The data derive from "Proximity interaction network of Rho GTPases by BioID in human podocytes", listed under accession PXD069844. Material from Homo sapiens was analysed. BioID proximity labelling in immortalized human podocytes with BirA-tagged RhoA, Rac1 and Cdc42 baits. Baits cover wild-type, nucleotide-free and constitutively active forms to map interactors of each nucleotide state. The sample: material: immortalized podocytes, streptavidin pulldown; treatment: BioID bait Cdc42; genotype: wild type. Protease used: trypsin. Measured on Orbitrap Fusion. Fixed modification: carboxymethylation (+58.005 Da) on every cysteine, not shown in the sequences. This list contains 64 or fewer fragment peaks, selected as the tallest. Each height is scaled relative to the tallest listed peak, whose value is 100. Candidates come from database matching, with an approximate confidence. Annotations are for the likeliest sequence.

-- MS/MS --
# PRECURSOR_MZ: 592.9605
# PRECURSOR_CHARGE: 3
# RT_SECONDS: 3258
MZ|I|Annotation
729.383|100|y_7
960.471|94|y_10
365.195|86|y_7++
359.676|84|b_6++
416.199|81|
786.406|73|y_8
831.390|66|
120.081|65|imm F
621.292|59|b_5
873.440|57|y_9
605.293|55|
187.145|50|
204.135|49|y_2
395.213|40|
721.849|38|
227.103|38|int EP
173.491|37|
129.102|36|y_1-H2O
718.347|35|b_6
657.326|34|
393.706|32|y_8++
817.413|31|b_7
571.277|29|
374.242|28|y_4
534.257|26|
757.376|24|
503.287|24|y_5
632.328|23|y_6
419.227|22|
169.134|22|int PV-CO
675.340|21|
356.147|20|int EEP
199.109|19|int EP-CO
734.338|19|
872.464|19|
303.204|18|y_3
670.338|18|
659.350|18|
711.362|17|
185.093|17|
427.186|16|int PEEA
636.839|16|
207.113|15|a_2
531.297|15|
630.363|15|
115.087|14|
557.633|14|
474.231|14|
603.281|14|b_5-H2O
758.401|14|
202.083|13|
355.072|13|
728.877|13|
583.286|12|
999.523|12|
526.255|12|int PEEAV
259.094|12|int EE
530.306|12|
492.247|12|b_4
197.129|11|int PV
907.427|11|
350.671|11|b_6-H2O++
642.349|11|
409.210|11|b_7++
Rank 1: FSKEEPVSSGPEEAVGK (99%)
Chemical formula: C77H121N19O29; Error: +1.1 ppm; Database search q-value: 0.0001; Protein match: Nucleolar protein 56 (NOP56, O00567); Position in protein: 562-578; Protein's organism: Homo sapiens; Residues whose order the peaks leave open: F1-E4, G16-K17